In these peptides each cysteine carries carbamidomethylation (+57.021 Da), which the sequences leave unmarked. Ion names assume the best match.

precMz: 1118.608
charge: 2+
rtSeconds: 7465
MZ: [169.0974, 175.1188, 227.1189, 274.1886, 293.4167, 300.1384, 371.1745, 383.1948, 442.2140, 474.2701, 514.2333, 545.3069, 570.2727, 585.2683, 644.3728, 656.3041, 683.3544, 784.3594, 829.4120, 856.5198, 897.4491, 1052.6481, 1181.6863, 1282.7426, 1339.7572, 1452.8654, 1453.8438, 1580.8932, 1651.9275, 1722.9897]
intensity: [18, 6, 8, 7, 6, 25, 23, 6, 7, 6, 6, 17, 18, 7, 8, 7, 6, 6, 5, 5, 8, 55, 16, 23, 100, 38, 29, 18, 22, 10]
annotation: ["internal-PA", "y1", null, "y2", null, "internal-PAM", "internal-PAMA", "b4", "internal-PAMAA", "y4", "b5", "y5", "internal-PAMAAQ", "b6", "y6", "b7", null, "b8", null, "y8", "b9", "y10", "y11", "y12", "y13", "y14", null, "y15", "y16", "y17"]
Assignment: DVPAMAAQLGTEPVLVVAAEVR
Estimated probability: 99%
PTMs: none
Monoisotopic mass: 2235.1933 Da
Explained intensity: 89%
Bond coverage: 15 of 21
Protein match: SURF1-like protein (Pden_4316, A1BA36)
Protein positions: 152-173

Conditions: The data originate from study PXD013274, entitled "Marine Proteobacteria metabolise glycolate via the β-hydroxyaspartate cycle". The biological material was derived from Paracoccus denitrificans PD1222. Sample conditions: strain: PD1222; material: cells; time: mid-exponential phase; extract: SDS lysate, tryptic peptides (SP3). Protein digestion was performed with trypsin. The data come from Q Exactive.